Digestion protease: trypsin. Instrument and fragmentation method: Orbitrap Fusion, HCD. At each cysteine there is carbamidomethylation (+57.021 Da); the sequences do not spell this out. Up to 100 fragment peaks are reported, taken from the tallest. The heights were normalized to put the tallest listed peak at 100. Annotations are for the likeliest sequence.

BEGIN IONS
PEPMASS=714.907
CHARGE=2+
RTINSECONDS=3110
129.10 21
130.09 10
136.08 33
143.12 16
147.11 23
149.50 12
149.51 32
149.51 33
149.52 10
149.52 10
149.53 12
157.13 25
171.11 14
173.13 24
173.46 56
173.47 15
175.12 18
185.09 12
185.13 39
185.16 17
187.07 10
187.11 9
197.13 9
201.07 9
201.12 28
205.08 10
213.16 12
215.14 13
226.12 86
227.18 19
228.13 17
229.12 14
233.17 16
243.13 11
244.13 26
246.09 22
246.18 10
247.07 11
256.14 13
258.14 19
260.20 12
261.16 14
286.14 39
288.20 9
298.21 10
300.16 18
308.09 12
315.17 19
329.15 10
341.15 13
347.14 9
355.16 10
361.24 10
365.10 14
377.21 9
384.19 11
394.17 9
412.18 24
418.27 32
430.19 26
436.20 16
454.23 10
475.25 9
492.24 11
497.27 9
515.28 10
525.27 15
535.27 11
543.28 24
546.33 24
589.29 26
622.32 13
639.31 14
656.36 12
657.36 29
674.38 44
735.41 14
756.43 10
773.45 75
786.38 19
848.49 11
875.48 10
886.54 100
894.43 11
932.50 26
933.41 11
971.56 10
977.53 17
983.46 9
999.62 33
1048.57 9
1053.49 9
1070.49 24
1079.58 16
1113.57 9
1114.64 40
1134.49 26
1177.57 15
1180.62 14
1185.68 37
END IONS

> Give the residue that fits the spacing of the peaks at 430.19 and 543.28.
Measured gap 113.09 versus residue mass 113.08: a match to leucine or isoleucine (L/I).

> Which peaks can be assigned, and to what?
147.11: y(1)
260.20: y(2)
361.24: y(3)
418.27: y(4)
546.33: y(5)
674.38: y(6)
773.45: y(7)
886.54: y(8)
999.62: y(9)
1114.64: y(10)
1185.68: y(11)
244.13: b(3)
315.17: b(4)
430.19: b(5)
543.28: b(6)
656.36: b(7)
129.10: y(1)-H2O
130.09: y(1)-NH3
657.36: y(6)-NH3
756.43: y(7)-NH3
226.12: b(3)-H2O
412.18: b(5)-H2O
525.27: b(6)-H2O
515.28: a(6)
258.14: SVA internal
286.14: VAD internal
300.16: ADI internal

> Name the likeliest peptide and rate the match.
1. GSVADILVQQGTLK: 0.99